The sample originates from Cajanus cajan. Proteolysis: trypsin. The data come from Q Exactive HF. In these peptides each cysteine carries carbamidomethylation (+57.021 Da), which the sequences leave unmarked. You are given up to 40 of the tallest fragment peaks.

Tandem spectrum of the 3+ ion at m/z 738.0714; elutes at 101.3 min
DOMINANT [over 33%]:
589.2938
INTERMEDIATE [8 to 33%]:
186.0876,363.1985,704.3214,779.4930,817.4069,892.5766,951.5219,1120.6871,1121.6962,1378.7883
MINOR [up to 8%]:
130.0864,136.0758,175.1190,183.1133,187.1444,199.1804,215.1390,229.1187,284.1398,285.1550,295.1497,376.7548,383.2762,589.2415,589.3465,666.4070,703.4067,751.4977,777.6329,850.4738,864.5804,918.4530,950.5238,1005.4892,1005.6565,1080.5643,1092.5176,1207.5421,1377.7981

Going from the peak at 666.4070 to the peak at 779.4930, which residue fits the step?
Subtraction gives 113.0860, which matches the residue mass of leucine or isoleucine (L/I) (113.0841).

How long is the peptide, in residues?
19 amino acid residues.

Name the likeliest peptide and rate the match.
LLRPWLLLDSSTIDPETSR
How sure: 99%

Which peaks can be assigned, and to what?
175.1190 -> y1+; 187.1444 -> int. TI-CO; 199.1804 -> a2+; 215.1390 -> int. TI; 229.1187 -> int. LD; 284.1398 -> int. PW; 295.1497 -> y5++; 363.1985 -> y3+; 383.2762 -> b3+; 589.2938 -> y5+; 666.4070 -> b5+; 704.3214 -> y6+; 751.4977 -> a6+; 779.4930 -> b6+; 817.4069 -> y7+; 864.5804 -> a7+; 892.5766 -> b7+; 918.4530 -> y8+; 1005.4892 -> y9+; 1005.6565 -> b8+; 1092.5176 -> y10+; 1120.6871 -> b9+; 1121.6962 -> b9+ iso1; 1207.5421 -> y11+; 1377.7981 -> b12-H2O+

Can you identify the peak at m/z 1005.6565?
m/z 1005.6565: b8+, the first 8 residues (LLRPWLLL), charge 1+.